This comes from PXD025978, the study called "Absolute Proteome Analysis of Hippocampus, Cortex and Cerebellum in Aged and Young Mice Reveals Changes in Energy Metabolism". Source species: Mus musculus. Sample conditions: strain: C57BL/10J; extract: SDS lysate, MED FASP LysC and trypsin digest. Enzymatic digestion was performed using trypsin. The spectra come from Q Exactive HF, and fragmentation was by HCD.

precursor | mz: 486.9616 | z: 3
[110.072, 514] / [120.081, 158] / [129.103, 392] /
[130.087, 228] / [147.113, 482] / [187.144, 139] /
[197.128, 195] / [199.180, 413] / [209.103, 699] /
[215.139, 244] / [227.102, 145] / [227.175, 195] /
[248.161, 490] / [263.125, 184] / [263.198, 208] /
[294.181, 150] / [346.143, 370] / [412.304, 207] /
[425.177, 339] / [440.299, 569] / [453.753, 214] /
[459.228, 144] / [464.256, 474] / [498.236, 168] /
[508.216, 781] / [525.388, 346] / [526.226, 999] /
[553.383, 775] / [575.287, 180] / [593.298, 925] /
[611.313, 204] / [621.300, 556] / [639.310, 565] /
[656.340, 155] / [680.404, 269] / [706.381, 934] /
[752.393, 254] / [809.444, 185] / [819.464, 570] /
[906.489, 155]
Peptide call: IRGIIPETATLFK (confident)
Mods: none | Explained intensity: 27% | Organism: Mus musculus | Residues whose order the peaks leave open: I1-I4, T8-L11
Labelled peaks: 120.081: immonium F | 129.103: y(1)-H2O+ | 130.087: y(1)-NH3+ | 147.113: y(1)+ | 294.181: y(2)+ | 412.304: a(4)+ | 440.299: b(4)+ | 453.753: y(8)++ | 525.388: a(5)+ | 553.383: b(5)+ | 680.404: y(6)+ | 809.444: y(7)+ | 906.489: y(8)+
Probable second peptide in the scan: HATDTILIECLTK, charge 3, m/z 486.59; its peaks: 209.103: b(2)+ | 248.161: y(2)+ | 425.177: b(4)+ | 464.256: y(4)+ | 526.226: b(5)+ | 593.298: y(5)+ | 639.310: b(6)+ | 706.381: y(6)+ | 752.393: b(7)+ | 819.464: y(7)+